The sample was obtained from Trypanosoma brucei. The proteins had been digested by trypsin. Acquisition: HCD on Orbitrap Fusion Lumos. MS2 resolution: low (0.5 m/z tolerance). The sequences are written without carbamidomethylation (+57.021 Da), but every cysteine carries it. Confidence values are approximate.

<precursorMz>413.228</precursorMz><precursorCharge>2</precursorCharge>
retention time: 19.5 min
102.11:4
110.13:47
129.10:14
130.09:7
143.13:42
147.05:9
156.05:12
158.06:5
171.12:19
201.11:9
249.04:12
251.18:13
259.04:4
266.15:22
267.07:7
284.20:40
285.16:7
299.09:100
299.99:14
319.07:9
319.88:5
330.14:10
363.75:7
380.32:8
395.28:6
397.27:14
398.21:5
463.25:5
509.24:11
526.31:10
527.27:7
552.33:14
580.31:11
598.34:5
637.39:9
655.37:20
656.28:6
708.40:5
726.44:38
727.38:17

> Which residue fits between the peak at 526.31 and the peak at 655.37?
The residue mass of glutamate (E) is 129.04, which matches the gap of 129.06.

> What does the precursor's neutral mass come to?
First m/z − 1.00728, then × 2: 824.441 Da.

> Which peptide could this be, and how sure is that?
VAEELHK
Assignment confidence: 99%

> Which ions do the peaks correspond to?
147.05 [y1] | 284.20 [y2] | 397.27 [y3] | 526.31 [y4] | 655.37 [y5] | 726.44 [y6] | 363.75 [y6^2] | 171.12 [b2] | 129.10 [y1-H2O] | 266.15 [y2-H2O] | 380.32 [y3-NH3] | 509.24 [y4-NH3] | 637.39 [y5-H2O] | 708.40 [y6-H2O] | 143.13 [a2] | 110.13 [H immonium] | 398.21 [y3 M+1] | 656.28 [y5 M+1] | 727.38 [y6 M+1]

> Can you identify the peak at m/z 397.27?
At m/z 397.27 the ion is y3, which denotes the last 3 residues (LHK), charge 1+.

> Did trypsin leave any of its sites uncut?
No missed cleavages.

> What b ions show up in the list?
b2.